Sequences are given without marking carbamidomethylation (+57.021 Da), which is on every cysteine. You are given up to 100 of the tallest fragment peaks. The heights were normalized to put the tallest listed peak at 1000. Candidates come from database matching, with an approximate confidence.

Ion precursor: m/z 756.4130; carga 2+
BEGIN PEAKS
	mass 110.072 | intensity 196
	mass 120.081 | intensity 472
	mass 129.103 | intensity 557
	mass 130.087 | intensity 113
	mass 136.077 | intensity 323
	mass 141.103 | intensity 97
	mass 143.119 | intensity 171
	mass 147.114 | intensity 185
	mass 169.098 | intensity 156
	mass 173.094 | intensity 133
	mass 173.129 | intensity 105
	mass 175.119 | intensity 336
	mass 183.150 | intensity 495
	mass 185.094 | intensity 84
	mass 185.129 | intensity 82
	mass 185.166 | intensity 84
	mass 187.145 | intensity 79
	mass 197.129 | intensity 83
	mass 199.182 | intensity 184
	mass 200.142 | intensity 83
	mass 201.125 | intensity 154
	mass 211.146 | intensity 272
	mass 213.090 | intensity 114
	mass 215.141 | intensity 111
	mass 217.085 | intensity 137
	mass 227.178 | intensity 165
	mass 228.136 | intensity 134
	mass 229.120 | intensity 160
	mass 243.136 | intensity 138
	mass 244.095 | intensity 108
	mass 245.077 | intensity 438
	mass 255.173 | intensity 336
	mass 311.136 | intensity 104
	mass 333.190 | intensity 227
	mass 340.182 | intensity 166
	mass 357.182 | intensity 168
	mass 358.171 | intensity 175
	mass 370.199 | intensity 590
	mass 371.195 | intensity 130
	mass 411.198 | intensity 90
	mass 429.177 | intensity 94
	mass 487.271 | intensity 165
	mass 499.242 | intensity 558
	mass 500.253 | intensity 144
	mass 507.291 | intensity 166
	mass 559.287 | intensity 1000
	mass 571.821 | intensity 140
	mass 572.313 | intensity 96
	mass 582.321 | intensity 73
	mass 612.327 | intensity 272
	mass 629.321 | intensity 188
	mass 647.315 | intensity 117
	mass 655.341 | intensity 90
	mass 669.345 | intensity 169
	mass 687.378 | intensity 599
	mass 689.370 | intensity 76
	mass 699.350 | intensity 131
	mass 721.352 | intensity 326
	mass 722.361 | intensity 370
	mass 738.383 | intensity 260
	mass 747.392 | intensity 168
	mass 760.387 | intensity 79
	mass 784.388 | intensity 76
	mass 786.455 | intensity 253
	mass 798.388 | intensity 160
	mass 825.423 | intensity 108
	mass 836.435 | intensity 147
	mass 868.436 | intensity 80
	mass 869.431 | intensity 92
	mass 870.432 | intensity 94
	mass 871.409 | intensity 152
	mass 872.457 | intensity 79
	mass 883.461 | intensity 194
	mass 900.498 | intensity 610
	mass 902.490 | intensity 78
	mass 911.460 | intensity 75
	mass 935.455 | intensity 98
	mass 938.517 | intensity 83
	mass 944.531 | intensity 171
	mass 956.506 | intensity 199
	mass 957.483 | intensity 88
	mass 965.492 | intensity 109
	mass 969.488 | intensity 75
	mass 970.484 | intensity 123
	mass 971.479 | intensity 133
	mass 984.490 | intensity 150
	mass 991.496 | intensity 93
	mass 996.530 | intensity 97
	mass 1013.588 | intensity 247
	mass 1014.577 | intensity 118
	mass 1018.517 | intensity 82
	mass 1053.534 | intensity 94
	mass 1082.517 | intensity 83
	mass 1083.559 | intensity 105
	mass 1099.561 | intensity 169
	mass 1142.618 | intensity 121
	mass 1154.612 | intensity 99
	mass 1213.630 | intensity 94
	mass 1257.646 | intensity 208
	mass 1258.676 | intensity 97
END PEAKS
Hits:
1) (+27.99)-IIDELNVKPEGTR, 90%
Mods: formylation on the N-terminus
Elemental formula: C65H110N18O23
Calculated monoisotopic mass: 1510.7991 Da
Error: +8.1 ppm
Explained intensity: 37%
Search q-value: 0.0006
Protein: Collagen alpha-3(VI) chain (COL6A3, P12111)
Order not fixed by the main ion series: I1-I2, P9-E10, G11-T12
Explained peaks: [(175.119, "y1"), (333.190, "y3"), (559.287, "y5"), (687.378, "y6"), (786.455, "y7"), (900.498, "y8"), (1013.588, "y9"), (507.291, "y9++"), (1142.618, "y10"), (571.821, "y10++"), (1257.646, "y11"), (629.321, "y11++"), (255.173, "b2"), (370.199, "b3"), (499.242, "b4"), (612.327, "b5"), (825.423, "b7"), (669.345, "b12++"), (883.461, "y8-NH3"), (996.530, "y9-NH3"), (227.178, "a2"), (747.392, "precursor-H2O++")]

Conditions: Species sampled: Homo sapiens. FFPE sections deparaffinized (xylene, ethanol series), lysed/reduced/alkylated at 99°C, trypsin digested, C18 desalted; EASY-nLC 1200 C18 75 min gradient on Q Exactive HF-X, DDA, HCD. Recorded for this sample: material: kidney biopsy, formalin-fixed paraffin-embedded; clinical group: focal segmental glomerulosclerosis (children). The digestion used trypsin. Peptide fragmentation: HCD.